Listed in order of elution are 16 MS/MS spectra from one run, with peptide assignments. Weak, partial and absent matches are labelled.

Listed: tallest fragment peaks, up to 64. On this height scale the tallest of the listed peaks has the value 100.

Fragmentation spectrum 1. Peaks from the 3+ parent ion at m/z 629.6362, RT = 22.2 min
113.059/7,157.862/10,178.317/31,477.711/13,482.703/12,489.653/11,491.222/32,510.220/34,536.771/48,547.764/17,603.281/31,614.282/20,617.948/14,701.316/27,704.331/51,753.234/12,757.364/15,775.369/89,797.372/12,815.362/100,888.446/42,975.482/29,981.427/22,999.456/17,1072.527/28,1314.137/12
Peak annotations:
ion	m/z
b10-H2O 2+	491.222
y10 2+	536.771
b11-H2O 2+	547.764
y5	603.281
b6	614.282
b7	701.316
y6	704.331
y7-H2O	757.364
y7	775.369
b8	815.362
y8	888.446
y9	975.482
b10-H2O	981.427
b10	999.456
y10	1072.527
Sequence: RDPSSASNPSLATNDQAR [90%]
Theoretical neutral mass: 1885.8878 Da

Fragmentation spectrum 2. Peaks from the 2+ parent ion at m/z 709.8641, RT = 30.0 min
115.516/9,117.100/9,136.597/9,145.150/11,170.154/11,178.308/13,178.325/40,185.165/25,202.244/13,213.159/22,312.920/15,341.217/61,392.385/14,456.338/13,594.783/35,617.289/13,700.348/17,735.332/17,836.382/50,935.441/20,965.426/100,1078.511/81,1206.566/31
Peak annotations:
ion	m/z
a2	185.165
b2	213.159
b3	341.217
y11-H2O 2+	594.783
y7	735.332
y8	836.382
y9	965.426
y10	1078.511
y11	1206.566
Sequence: IVQIETSNGNTSR [90%]
Theoretical neutral mass: 1417.7161 Da

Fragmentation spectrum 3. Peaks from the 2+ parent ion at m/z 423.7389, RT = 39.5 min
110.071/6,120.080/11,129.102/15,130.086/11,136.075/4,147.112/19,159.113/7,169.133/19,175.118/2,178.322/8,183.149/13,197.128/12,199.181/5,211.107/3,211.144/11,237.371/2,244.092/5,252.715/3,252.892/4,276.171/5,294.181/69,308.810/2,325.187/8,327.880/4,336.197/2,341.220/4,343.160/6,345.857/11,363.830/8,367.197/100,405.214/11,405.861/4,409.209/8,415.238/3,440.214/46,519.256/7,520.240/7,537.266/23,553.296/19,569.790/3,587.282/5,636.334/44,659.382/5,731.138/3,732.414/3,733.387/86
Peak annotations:
ion	m/z
Imm-F	120.080
y1-H2O	129.102
y1-NH3	130.086
y1	147.112
int(PV-CO)	169.133
a2	183.149
int(PV)	197.128
b2	211.144
int(QD)	244.092
y2-H2O	276.171
y2	294.181
int(PVQ)	325.187
int(VQD)	343.160
y6 2+	367.197
y3	409.209
int(PVQD)	440.214
y4-H2O	519.256
y4-NH3	520.240
y4	537.266
b5	553.296
int(PVQDF)	587.282
y5	636.334
y6	733.387
Sequence: LPVQDFK [99%]
Theoretical neutral mass: 845.4647 Da

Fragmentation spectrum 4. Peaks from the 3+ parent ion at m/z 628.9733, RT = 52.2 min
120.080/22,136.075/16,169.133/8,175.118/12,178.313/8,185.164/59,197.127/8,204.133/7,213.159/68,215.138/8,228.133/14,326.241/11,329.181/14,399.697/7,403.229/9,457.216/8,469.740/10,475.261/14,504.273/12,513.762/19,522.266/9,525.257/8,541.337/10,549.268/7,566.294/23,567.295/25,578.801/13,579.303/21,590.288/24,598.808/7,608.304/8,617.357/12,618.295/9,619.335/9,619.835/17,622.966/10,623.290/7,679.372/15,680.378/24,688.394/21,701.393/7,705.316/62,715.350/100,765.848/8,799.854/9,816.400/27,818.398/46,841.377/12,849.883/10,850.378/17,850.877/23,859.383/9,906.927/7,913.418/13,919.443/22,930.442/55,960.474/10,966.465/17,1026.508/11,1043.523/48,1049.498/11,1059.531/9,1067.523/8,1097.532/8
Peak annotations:
ion	m/z
Imm-F	120.080
y1	175.118
y4	475.261
b9-H2O 2+	525.257
y5	590.288
b5	608.304
precursor-H2O 3+	622.966
precursor-NH3 3+	623.290
y6	705.316
y7	818.398
y8	919.443
b8	966.465
b9-H2O	1049.498
b9	1067.523
Sequence: LLEHDPNFTLDDTAQR [90%]
Theoretical neutral mass: 1883.9014 Da
Looks chimeric with: IVINTPGGGGWGK/2 at m/z 628.34, with y2 204.133, b2 213.159, b3 326.241, y7 618.295, y8 715.350, y9 816.400, y10 930.442, y11 1043.523

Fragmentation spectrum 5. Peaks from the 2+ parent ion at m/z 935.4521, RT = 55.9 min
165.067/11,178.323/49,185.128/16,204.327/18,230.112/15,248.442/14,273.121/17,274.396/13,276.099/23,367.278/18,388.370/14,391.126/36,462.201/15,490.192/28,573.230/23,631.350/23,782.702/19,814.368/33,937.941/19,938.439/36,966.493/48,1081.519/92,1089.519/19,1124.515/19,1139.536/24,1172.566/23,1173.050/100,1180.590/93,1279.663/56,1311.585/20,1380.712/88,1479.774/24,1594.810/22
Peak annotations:
ion	m/z
b2	276.099
b3	391.126
a4	462.201
b4	490.192
b5-H2O	573.230
y7	631.350
y10	966.493
y11	1081.519
y12	1180.590
y13	1279.663
y14	1380.712
y15	1479.774
y16	1594.810
Sequence: M[Oxidation]QDVTVVDTYAGAGGLTR [90%]
Theoretical neutral mass: 1868.8938 Da

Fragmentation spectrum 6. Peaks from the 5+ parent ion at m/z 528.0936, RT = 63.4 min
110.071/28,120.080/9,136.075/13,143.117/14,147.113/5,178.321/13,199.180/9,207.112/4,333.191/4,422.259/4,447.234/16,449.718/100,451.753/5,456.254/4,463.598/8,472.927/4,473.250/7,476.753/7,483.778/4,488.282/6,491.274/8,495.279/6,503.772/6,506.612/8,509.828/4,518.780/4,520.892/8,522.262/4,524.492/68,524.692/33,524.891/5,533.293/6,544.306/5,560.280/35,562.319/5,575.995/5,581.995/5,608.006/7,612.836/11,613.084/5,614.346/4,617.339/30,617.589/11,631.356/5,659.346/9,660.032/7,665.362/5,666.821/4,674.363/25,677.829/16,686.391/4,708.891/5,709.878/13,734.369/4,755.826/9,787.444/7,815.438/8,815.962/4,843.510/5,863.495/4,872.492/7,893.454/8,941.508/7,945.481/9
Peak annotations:
ion	m/z
Imm-H	110.071
Imm-Y	136.075
a2	143.117
y8 2+	447.234
b12 3+	472.927
y4	473.250
b8 2+	476.753
y9 2+	503.772
b13 3+	506.612
precursor-H2O 5+	524.492
precursor-NH3 5+	524.692
precursor-NH3 5+ M+1	524.891
b9 2+	533.293
b14 3+	544.306
y5	560.280
y15 3+	562.319
b15 3+	581.995
y16 3+	608.006
b16 3+	614.346
b11-H2O 2+	631.356
y6	659.346
b17 3+	660.032
b6	686.391
b12 2+	708.891
a7	787.444
b7	815.438
b14 2+	815.962
b15-H2O 2+	863.495
b15 2+	872.492
y8	893.454
Sequence: GLYRPVEHLLTHTILPHVSNSPR [99%]
Theoretical neutral mass: 2635.4347 Da

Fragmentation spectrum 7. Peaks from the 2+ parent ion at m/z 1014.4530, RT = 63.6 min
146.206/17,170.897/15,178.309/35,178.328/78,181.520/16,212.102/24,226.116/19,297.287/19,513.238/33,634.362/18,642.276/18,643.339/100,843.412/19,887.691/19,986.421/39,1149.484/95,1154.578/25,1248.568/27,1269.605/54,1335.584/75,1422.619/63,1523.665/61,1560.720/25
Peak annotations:
ion	m/z
b3-H2O	212.102
y5	643.339
y7	986.421
y8	1149.484
y10	1335.584
y11	1422.619
y12	1523.665
Sequence: ATGFQTSSVYC[Nethylmaleimide]DPELER [90%]
Theoretical neutral mass: 2026.8942 Da

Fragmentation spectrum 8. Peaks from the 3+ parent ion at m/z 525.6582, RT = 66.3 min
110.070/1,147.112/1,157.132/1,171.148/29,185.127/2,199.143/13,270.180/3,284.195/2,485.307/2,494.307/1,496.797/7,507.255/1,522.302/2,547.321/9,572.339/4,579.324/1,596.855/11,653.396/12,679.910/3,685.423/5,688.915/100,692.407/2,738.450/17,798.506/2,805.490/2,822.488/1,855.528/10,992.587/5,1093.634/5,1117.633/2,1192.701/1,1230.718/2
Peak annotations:
ion	m/z
Imm-H	110.070
y1	147.112
int(AL-CO)	157.132
a2	171.148
int(AL)	185.127
b2	199.143
b3	270.180
int(VAL)	284.195
y5	485.307
y10 2+	496.797
y11 2+	547.321
y6	572.339
y12 2+	596.855
y13 2+	653.396
y14-H2O 2+	679.910
y7	685.423
y14 2+	688.915
y15 2+	738.450
y8	798.506
y9	855.528
y10	992.587
y11	1093.634
y12	1192.701
Sequence: VVALVTHGILSGPALK [99%]
Theoretical neutral mass: 1573.9556 Da

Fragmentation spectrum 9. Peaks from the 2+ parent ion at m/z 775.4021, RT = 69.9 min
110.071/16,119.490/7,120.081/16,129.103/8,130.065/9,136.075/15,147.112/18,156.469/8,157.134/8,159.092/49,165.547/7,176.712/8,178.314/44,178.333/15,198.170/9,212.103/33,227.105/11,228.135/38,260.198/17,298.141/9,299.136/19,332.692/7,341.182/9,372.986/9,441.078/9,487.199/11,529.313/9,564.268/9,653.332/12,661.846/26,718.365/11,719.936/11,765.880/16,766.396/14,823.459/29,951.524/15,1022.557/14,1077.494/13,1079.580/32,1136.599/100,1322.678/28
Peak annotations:
ion	m/z
y1-H2O	129.103
Imm-Y	136.075
y1	147.112
Imm-W	159.092
b2	228.135
y2	260.198
y12-NH3 2+	653.332
y12 2+	661.846
precursor-H2O 2+	766.396
y7	823.459
y8	951.524
y9	1022.557
y10	1079.580
y11	1136.599
y12	1322.678
Sequence: LNWGGAQSAEYLLK [99%]
Theoretical neutral mass: 1548.7936 Da

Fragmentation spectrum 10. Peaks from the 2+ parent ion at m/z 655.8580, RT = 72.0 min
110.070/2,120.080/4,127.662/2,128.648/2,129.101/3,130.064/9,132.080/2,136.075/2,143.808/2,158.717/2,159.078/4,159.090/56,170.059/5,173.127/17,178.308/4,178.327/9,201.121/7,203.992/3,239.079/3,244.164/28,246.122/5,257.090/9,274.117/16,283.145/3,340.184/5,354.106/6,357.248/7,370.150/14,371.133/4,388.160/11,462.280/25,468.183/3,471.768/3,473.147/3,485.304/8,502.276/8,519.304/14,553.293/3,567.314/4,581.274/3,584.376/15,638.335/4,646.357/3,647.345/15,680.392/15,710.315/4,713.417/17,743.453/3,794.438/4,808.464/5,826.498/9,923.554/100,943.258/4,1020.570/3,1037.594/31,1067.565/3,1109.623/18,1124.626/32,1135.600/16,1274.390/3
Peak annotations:
ion	m/z
y1-H2O	129.101
Imm-W	159.090
y2	244.164
a2	246.122
b2	274.117
int(PLE)	340.184
y3	357.248
b3-H2O	370.150
b3-NH3	371.133
b3	388.160
y8 2+	462.280
b4-NH3	468.183
y4	485.304
y9 2+	519.304
int(PLEVQ)	567.314
b5-NH3	581.274
y5	584.376
precursor-NH3 2+	647.345
int(PLEVQL)	680.392
b6-NH3	710.315
y6	713.417
y7	826.498
y8	923.554
y9-NH3	1020.570
y9	1037.594
y10	1124.626
Sequence: WSNPLEVQLPK [99%]
Theoretical neutral mass: 1309.7030 Da

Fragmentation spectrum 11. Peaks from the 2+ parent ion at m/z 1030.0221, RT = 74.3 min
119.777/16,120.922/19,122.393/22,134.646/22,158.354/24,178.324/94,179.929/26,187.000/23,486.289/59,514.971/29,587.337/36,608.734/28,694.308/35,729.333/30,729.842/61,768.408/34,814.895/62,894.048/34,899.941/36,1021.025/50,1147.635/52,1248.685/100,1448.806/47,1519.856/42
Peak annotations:
ion	m/z
y4	486.289
y5	587.337
precursor-H2O 2+	1021.025
y11	1147.635
y12	1248.685
y14	1448.806
y15	1519.856
Sequence: SSYAMATVTGGAYVITPELK [90%]
Theoretical neutral mass: 2058.0343 Da

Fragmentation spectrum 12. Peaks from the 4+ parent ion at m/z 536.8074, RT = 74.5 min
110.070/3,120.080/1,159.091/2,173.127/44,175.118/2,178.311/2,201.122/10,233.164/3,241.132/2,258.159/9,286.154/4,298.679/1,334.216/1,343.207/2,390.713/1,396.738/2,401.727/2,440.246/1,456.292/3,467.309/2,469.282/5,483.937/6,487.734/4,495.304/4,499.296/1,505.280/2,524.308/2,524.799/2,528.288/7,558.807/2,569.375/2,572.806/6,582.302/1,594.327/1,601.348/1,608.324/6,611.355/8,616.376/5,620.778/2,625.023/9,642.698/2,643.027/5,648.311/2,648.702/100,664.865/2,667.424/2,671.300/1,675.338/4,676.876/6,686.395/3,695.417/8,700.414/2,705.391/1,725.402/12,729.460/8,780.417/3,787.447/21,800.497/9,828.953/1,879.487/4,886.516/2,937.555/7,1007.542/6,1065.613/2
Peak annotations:
ion	m/z
Imm-H	110.070
a2	173.127
y1	175.118
b2	201.122
b6 2+	298.679
b8 2+	396.738
y8 2+	469.282
y13 3+	483.937
b5	499.296
y9-H2O 2+	524.308
y9-NH3 2+	524.799
y16 3+	601.348
y11 2+	611.355
y5	616.376
y17 3+	625.023
y18 3+	648.702
a7	667.424
y12 2+	676.876
y19 3+	686.395
b7	695.417
y13 2+	725.402
y6	729.460
y7	800.497
y8	937.555
y9	1065.613
Sequence: SLAARPVPMGVQHALSQLLR [99%]
Theoretical neutral mass: 2143.2048 Da
Looks chimeric with: WVSMLLPAR/2 at m/z 536.80, with b2 286.154, y3 343.207, y4 456.292, y5 569.375, y6 700.414, y7 787.447, y8 886.516

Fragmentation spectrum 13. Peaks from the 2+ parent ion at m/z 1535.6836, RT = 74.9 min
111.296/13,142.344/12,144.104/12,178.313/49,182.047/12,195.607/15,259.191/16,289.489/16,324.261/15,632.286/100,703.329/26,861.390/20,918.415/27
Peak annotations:
ion	m/z
y6	632.286
y7	703.329
y9	861.390
y10	918.415
Sequence: NTGFAFGSNIGSGGSTGSTGFTFGSAAPASDDK [60%]

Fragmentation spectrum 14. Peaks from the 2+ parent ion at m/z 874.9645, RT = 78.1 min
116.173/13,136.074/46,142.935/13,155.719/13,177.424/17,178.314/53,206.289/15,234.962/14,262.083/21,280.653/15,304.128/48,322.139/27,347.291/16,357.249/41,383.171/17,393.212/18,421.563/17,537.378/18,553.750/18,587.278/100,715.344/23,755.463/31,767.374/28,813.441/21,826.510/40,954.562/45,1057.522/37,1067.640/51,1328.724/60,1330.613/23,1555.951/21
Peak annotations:
ion	m/z
Imm-Y	136.074
int(NM[Oxidation])	262.083
b3-H2O	304.128
b3	322.139
y3	357.249
y7	755.463
y8	826.510
y9	954.562
y10	1067.640
y12	1328.724
Sequence: GTYVNM[Oxidation]IQAGILDPLK [90%]
Theoretical neutral mass: 1747.9179 Da

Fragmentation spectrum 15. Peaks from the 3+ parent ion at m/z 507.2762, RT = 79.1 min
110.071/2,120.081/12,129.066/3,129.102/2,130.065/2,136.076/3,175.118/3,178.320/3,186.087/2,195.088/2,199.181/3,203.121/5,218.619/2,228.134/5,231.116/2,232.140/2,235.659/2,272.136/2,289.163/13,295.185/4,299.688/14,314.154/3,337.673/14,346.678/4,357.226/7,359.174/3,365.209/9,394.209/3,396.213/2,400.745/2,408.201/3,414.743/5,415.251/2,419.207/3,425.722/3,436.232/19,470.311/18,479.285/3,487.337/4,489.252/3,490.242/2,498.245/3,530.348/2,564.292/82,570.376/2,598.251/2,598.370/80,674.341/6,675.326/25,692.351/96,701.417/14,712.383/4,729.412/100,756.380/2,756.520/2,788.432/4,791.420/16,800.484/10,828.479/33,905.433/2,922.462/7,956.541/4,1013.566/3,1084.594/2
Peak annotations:
ion	m/z
Imm-F	120.081
int(GA)	129.066
y1	175.118
int(QG)	186.087
int(MV-CO)	203.121
y4 2+	218.619
int(VQ)	228.134
int(MV)	231.116
y2	232.140
b4 2+	235.659
y3-NH3	272.136
y3	289.163
b5 2+	299.688
y7 2+	346.678
b3	357.226
int(QMV)	359.174
b6 2+	365.209
y8 2+	396.213
b7 2+	414.743
y4-NH3	419.207
y4	436.232
b4	470.311
y5-NH3	490.242
y6	564.292
a5	570.376
b5	598.370
y7-NH3	675.326
y7	692.351
a6	701.417
b6-NH3	712.383
b6	729.412
y8	791.420
a7	800.484
b7	828.479
y9-NH3	905.433
y9	922.462
b8	956.541
b9	1013.566
b10	1084.594
Sequence: RSILQMVQGAFGGR [99%]
Theoretical neutral mass: 1518.8089 Da

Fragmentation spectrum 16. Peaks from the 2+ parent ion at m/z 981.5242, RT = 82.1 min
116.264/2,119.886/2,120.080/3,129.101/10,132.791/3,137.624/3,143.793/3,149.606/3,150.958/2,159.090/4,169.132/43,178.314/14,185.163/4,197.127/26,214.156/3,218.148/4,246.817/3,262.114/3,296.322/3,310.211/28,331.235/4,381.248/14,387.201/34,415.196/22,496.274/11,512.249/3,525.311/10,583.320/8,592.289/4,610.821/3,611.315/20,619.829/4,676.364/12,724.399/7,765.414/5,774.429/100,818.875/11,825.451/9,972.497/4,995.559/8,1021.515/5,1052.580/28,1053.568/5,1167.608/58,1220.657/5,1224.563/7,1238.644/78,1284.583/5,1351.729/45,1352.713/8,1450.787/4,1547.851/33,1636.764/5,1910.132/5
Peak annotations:
ion	m/z
Imm-F	120.080
y1-H2O	129.101
int(VP-CO)	169.132
int(VP)	197.127
y2	218.148
int(PVI)	310.211
y3	331.235
int(PVIA)	381.248
a4	387.201
b4	415.196
int(PVIAD)	496.274
b5	512.249
y5	525.311
a6	583.320
y13-H2O 2+	610.821
b6	611.315
y13 2+	619.829
y14 2+	676.364
b7	724.399
y16-H2O 2+	765.414
y16 2+	774.429
y8	825.451
y10	995.559
y11	1052.580
y12	1167.608
y13	1238.644
y14	1351.729
y15	1450.787
y16	1547.851
Sequence: [Gln->pyro-Glu]-QFGVPVIADGGISNVGHIAK [99%]
Theoretical neutral mass: 1961.0371 Da

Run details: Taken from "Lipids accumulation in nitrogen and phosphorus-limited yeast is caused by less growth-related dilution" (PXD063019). The study covers Yarrowia lipolytica and Rhodotorula toruloides. The sample: strain: IFO0880; material: cells; method: label-free data-dependent acquisition, Orbitrap Fusion Lumos. The protease here was trypsin. Peptide fragmentation: HCD.